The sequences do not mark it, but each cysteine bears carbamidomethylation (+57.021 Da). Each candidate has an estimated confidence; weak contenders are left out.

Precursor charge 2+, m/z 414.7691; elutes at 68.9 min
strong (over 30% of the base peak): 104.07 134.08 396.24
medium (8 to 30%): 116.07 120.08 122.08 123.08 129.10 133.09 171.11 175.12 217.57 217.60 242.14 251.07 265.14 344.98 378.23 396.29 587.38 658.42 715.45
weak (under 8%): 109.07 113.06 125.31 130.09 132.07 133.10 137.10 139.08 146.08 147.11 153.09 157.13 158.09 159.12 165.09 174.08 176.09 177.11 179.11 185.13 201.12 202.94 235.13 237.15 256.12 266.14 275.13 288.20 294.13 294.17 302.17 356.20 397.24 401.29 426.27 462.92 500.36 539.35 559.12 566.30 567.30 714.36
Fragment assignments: {"175.12": "y1 +R", "288.20": "y2 +L", "401.29": "y3 +L", "500.36": "y4 +V", "587.38": "y5 +S", "658.42": "y6 +A", "715.45": "y7 +G", "171.11": "b2 +LG", "158.09": "y1-17"}
First choice: LGASVLLR
Match confidence: fairly confident, 90%
Mods: none
Formula: C37H69N11O10
Calculated monoisotopic mass: 827.5229 Da
Precursor mass error: +0.9 ppm
Backbone bonds with an ion: 7 of 7
Source protein: Capping protein, Arp2/3 and myosin-I linker protein 2 (CARMIL2, Q6F5E8)
Species: Homo sapiens
Observed mass: 827.524 Da
Residues the ladder does not order: none

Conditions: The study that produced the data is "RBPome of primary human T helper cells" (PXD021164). The sample comes from Homo sapiens. Proteins were subjected to digestion with trypsin. The peptide ions were fragmented by HCD; the mass spectrometer was Q Exactive HF.